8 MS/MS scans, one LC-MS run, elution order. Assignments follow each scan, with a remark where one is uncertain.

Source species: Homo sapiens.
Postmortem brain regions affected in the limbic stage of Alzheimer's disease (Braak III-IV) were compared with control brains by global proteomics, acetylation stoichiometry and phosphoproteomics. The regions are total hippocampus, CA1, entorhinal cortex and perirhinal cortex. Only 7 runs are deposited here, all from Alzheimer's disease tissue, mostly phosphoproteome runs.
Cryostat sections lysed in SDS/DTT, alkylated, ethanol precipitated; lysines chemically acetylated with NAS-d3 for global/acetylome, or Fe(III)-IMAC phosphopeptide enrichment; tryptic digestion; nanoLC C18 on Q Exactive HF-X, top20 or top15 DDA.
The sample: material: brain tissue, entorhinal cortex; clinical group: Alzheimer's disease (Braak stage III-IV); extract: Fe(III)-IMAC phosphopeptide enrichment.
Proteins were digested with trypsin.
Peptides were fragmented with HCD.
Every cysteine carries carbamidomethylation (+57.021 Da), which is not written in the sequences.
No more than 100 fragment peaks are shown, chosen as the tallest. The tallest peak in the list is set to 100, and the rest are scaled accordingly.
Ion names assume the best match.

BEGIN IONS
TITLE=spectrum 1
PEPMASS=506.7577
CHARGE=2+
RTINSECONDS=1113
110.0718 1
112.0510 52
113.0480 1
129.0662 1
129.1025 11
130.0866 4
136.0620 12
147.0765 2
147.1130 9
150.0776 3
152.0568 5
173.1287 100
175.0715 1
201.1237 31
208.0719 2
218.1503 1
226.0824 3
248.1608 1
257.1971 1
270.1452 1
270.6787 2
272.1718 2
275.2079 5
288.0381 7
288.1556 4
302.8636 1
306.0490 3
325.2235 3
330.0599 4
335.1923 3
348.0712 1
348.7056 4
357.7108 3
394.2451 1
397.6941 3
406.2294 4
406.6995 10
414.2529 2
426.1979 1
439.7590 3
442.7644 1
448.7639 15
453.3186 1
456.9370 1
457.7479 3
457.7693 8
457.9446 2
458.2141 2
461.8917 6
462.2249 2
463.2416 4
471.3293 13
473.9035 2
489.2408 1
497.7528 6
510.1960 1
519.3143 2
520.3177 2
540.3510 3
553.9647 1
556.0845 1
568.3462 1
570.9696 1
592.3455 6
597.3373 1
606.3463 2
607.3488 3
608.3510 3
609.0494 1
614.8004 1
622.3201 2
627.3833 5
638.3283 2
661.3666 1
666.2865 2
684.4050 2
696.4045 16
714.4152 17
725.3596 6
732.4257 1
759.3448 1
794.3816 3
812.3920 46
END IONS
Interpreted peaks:
147.1130 y1
275.2079 y2
471.3293 y4
638.3283 y5
725.3596 y6
812.3920 y7
406.6995 y7++
463.2416 y8++
201.1237 b2
288.1556 b3
129.1025 y1-H2O
130.0866 y1-NH3
257.1971 y2-H2O
453.3186 y4-H2O
540.3510 y5-H3PO4
270.6787 y5-H3PO4++
627.3833 y6-H3PO4
714.4152 y7-H3PO4
794.3816 y7-H2O
357.7108 y7-H3PO4++
397.6941 y7-H2O++
414.2529 y8-H3PO4++
270.1452 b3-H2O
173.1287 a2
457.7693 parent-H3PO4++
497.7528 parent-H2O++
147.0765 int(SS-CO)
175.0715 int(SS)
325.2235 int(PVK)
Proposed sequence: SLSSS[+79.9663]PVKK
Match probability: 0.99
Molecular formula: C40H74N11O17P
Bond coverage: 7 of 8
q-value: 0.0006
Taxon: Homo sapiens

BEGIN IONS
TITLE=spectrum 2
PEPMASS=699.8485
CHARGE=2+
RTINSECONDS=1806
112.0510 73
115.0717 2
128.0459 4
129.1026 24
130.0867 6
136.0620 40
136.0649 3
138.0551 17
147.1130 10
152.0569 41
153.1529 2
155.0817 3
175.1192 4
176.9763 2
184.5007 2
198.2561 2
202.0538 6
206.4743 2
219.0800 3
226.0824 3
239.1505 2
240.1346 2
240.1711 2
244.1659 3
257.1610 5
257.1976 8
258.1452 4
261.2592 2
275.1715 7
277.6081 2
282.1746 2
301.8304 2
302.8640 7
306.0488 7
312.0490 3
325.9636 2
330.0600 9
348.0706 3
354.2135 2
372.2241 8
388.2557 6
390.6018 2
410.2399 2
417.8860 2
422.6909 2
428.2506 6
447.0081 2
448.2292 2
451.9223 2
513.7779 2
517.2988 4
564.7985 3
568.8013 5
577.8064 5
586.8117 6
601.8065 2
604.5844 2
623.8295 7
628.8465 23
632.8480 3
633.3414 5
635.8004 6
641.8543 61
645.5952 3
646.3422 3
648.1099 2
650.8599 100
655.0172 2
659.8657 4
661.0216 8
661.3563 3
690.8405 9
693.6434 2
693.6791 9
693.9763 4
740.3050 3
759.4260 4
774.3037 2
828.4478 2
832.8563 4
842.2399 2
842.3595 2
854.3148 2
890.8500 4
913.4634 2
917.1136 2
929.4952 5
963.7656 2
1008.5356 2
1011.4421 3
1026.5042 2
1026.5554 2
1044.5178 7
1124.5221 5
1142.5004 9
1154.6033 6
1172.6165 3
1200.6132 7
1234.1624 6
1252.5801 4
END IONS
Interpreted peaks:
147.1130 y1
275.1715 y2
388.2557 y3
517.2988 y4
646.3422 y5
759.4260 y6
1142.5004 y9
635.8004 y10++
257.1976 b2
372.2241 b3
1011.4421 b8
1124.5221 b9
1252.5801 b10
129.1026 y1-H2O
130.0867 y1-NH3
257.1610 y2-H2O
258.1452 y2-NH3
828.4478 y7-H3PO4
929.4952 y8-H3PO4
1044.5178 y9-H3PO4
1172.6165 y10-H3PO4
586.8117 y10-H3PO4++
240.1711 b2-NH3
354.2135 b3-H2O
913.4634 b8-H3PO4
1026.5554 b9-H3PO4
513.7779 b9-H3PO4++
1154.6033 b10-H3PO4
577.8064 b10-H3PO4++
650.8599 parent-H3PO4++
690.8405 parent-H2O++
Proposed sequence: KKDTS[+79.9663]LEELQK
Match probability: 0.75
Not ruled out: KKDT[+79.9663]SLEELQK - 0.25
Taxon: Homo sapiens

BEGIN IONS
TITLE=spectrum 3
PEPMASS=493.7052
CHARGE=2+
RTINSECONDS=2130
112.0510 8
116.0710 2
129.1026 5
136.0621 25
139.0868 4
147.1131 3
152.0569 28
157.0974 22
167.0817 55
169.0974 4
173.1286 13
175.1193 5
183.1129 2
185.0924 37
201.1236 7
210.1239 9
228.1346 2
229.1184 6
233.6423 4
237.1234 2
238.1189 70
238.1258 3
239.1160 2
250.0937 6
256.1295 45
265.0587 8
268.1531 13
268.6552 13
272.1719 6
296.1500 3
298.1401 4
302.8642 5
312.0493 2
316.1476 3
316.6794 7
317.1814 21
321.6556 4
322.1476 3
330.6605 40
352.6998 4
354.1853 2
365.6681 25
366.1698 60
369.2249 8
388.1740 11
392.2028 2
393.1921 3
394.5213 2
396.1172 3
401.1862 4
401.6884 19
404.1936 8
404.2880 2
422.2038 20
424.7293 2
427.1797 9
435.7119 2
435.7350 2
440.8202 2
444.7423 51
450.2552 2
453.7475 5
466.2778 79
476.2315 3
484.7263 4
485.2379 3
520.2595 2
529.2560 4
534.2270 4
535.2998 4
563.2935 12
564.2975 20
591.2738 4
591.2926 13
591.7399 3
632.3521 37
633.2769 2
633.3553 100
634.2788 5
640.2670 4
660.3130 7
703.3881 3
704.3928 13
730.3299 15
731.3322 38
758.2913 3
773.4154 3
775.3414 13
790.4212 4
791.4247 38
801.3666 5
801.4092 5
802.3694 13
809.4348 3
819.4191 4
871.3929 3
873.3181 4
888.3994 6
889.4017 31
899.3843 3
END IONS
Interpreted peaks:
175.1193 y1
393.1921 y3
591.2926 y5
296.1500 y5++
758.2913 y6
873.3181 y7
229.1184 b2
396.1172 b3
476.2315 y4-H2O
660.3130 y6-H3PO4
330.6605 y6-H3PO4++
775.3414 y7-H3PO4
388.1740 y7-H3PO4++
298.1401 b3-H3PO4
201.1236 a2
Proposed sequence: LDS[+79.9663]PTMSR
Match probability: 0.90
Molecular formula: C36H64N11O17PS
Bond coverage: 5 of 7
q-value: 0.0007
Taxon: Homo sapiens

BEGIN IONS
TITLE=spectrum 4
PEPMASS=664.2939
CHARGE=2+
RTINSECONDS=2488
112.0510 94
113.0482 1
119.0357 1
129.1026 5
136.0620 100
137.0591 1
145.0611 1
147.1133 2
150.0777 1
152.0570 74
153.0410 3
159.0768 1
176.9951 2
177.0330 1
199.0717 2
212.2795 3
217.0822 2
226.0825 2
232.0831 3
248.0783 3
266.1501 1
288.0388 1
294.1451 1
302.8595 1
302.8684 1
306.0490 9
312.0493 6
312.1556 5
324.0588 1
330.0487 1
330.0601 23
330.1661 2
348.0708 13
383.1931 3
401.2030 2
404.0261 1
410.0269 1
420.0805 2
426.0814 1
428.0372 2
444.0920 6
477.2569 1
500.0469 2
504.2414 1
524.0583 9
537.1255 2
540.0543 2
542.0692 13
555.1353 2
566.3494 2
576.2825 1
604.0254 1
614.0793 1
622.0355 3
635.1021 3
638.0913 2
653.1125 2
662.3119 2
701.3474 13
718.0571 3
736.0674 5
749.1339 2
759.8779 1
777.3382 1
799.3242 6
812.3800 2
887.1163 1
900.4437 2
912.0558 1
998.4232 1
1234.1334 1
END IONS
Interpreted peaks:
147.1133 y1
799.3242 y7
998.4232 y9
217.0822 b2
330.1661 b3
401.2030 b4
129.1026 y1-H2O
701.3474 y7-H3PO4
900.4437 y9-H3PO4
199.0717 b2-H2O
312.1556 b3-H2O
383.1931 b4-H2O
Proposed sequence: ESLAQPVSDSS[+79.9663]K
Match probability: 0.35
Not ruled out: ESLAQPVSDS[+79.9663]SK - 0.30; ESLAQPVS[+79.9663]DSSK - 0.25
Taxon: Homo sapiens

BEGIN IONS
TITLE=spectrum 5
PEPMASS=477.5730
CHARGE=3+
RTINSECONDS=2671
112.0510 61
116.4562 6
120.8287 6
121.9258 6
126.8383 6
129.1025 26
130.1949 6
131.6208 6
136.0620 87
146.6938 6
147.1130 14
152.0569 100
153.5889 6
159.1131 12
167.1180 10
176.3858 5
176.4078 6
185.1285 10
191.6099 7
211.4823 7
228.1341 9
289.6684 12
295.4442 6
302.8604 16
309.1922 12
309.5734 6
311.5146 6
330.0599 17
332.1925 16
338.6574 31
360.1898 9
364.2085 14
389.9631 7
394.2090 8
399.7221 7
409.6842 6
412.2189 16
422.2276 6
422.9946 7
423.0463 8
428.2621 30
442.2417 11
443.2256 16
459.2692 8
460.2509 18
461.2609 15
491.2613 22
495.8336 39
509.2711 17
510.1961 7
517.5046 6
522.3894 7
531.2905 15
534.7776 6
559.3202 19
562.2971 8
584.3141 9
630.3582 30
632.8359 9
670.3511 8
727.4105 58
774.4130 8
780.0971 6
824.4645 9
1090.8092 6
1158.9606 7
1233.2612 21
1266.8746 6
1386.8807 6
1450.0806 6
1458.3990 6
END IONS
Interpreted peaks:
147.1130 y1
332.1925 y3
460.2509 y4
559.3202 y5
630.3582 y6
727.4105 y7
364.2085 y7++
824.4645 y8
461.2609 y9++
228.1341 b2
510.1961 b4
129.1025 y1-H2O
442.2417 y4-H2O
443.2256 y4-NH3
412.2189 b4-H3PO4
509.2711 b5-H3PO4
774.4130 b8-H3PO4
Proposed sequence: VQTT[+79.9663]PPPAVQGQK
Match probability: 0.60
Not ruled out: VQT[+79.9663]TPPPAVQGQK - 0.40
Taxon: Homo sapiens

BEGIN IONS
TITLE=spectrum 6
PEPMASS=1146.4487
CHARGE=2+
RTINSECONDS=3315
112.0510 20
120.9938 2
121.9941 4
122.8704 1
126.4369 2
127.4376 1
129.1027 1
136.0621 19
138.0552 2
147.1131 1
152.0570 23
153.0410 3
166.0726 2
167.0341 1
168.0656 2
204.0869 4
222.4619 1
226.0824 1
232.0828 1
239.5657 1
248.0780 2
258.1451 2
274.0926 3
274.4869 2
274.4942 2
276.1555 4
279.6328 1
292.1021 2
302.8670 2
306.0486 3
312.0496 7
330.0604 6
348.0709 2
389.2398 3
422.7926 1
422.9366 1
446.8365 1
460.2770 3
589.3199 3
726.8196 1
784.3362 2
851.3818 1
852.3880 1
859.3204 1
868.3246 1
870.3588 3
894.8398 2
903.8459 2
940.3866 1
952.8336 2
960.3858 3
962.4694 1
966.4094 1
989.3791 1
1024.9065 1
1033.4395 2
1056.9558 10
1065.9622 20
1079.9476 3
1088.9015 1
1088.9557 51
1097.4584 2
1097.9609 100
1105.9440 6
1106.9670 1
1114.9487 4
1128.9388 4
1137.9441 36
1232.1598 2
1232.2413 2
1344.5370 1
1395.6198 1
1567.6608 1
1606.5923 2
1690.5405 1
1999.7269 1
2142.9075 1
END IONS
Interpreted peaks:
147.1131 y1
276.1555 y2
389.2398 y3
460.2770 y4
589.3199 y5
851.3818 y7
966.4094 y8
129.1027 y1-H2O
258.1451 y2-H2O
940.3866 y17-NH3++
1999.7269 b18-NH3
1097.4584 parent-H3PO4++
1137.9441 parent-NH3++
Proposed sequence: ES[+79.9663]VASGDDRAEEDM[+15.9949]DEAIEK
Match probability: 0.55
Not ruled out: ESVAS[+79.9663]GDDRAEEDM[+15.9949]DEAIEK - 0.35
Taxon: Homo sapiens

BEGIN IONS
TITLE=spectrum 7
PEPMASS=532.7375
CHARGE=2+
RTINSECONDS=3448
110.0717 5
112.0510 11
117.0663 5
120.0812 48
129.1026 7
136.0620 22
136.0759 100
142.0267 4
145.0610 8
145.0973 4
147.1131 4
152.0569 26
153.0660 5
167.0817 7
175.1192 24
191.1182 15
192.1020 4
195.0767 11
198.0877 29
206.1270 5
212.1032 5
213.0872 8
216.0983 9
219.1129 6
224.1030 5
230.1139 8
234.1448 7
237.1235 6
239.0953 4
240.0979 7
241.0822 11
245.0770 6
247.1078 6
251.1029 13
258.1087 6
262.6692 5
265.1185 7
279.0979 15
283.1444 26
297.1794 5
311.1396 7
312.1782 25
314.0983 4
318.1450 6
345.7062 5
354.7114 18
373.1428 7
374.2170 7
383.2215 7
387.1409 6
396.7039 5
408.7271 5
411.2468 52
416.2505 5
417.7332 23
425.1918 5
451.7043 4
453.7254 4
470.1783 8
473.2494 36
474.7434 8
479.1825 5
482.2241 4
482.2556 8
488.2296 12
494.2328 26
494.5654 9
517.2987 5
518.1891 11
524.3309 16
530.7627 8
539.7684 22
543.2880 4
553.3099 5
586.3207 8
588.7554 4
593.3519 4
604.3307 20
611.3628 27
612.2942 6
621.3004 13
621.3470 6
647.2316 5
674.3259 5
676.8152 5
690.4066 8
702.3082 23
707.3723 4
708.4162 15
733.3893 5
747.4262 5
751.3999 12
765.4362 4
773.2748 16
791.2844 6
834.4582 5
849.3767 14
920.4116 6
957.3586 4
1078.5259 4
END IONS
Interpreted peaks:
147.1131 y1
234.1448 y2
702.3082 y6
849.3767 y7
425.1918 y7++
920.4116 y8
145.0610 b2
216.0983 b3
129.1026 y1-H2O
416.2505 y4-H3PO4
517.2987 y5-H3PO4
604.3307 y6-H3PO4
751.3999 y7-H3PO4
451.7043 y8-H2O++
198.0877 b3-H2O
117.0663 a2
120.0812 imm F
Proposed sequence: GSAFSTS[+79.9663]ISK
Match probability: 0.75
Not ruled out: GSAFSTSIS[+79.9663]K - 0.20; GSAFST[+79.9663]SISK - 0.05
Taxon: Homo sapiens

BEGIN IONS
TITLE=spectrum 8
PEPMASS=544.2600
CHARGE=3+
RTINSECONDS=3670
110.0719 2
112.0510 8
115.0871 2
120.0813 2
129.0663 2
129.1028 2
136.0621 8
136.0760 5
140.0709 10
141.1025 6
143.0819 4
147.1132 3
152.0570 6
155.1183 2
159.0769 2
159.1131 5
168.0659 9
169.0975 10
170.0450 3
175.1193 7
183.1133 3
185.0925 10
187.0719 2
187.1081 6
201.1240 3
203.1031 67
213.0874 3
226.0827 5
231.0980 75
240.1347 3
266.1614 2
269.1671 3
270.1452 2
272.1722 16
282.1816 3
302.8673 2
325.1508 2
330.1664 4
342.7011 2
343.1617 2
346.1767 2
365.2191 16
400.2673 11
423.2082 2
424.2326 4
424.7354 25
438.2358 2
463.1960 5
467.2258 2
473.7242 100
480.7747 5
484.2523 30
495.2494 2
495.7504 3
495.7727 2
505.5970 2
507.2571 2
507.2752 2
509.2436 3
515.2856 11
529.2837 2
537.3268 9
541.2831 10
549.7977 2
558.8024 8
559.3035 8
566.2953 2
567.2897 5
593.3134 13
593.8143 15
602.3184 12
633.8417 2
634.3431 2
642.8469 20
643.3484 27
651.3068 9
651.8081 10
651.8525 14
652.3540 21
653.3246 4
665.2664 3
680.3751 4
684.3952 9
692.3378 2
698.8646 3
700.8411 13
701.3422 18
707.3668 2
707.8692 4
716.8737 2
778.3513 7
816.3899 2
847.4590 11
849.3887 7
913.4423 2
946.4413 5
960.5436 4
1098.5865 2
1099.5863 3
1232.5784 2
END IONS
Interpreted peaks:
175.1193 y1
272.1722 y2
400.2673 y3
537.3268 y4
269.1671 y4++
684.3952 y5
342.7011 y5++
847.4590 y6
424.2326 y6++
960.5436 y7
480.7747 y7++
651.3068 y10++
700.8411 y11++
231.0980 b2
330.1664 b3
515.2856 y8-H3PO4++
558.8024 y9-H3PO4++
602.3184 y10-H3PO4++
651.8525 y11-H3PO4++
213.0874 b2-H2O
203.1031 a2
110.0719 imm H
120.0813 imm F
136.0760 imm Y
559.3035 y9-H3PO4++ isotope
651.8081 y10++ isotope
652.3540 y11-H3PO4++ isotope
701.3422 y11++ isotope
Proposed sequence: TEVSSS[+79.9663]IYFHKPR
Match probability: 0.90
Not ruled out: TEVSS[+79.9663]SIYFHKPR - 0.10
Molecular formula: C70H108N19O24P
Bond coverage: 9 of 12
Taxon: Homo sapiens